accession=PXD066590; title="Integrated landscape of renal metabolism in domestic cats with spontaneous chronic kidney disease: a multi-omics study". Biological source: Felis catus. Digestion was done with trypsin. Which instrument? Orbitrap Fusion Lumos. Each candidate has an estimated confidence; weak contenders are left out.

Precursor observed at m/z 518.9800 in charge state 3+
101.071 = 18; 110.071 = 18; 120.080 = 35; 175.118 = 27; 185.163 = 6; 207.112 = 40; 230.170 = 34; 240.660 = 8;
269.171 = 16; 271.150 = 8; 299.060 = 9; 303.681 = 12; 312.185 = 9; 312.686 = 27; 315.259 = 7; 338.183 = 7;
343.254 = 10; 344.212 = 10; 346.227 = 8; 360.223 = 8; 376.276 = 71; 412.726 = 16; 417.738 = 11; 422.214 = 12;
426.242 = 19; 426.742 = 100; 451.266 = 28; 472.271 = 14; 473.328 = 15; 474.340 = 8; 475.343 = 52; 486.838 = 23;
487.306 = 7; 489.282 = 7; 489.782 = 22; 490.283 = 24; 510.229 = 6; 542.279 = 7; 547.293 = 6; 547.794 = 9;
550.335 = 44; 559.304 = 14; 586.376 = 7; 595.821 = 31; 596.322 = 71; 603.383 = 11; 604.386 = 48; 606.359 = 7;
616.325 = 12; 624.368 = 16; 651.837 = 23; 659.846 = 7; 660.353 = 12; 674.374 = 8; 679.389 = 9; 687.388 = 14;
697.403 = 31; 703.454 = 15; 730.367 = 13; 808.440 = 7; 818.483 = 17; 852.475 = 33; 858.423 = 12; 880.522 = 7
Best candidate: [TMT6plex]-LHGSLDVEVK[TMT6plex] (prob. 99%)
Mods: a TMT 6/10/11-plex tag on the N-terminus and a TMT 6/10/11-plex tag on K10
Molecular formula: C64[13C]8H121N15[15N]2O20
Intensity explained: 42%
Bonds covered: 9 of 9
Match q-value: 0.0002
Source protein: Lipopolysaccharide-binding protein (LBP, A0ABI8A2Q5)
Location: 125-134
Observed mass: 1553.918 Da
Residues whose order the peaks leave open: none
Peaks accounted for:
- y1, 376.276
- y2, 475.343
- y3, 604.386
- y4, 703.454
- y5, 818.483
- b1, 343.254
- b2++, 240.660
- b3++, 269.171
- b4, 624.368
- b4++, 312.686
- b6, 852.475
- b6++, 426.742
- y3-H2O, 586.376
- b4-H2O, 606.359
- b4-H2O++, 303.681
- b5-H2O++, 360.223
- b6-H2O++, 417.738
- a1, 315.259
- immonium H, 110.071
- tag ion, 230.170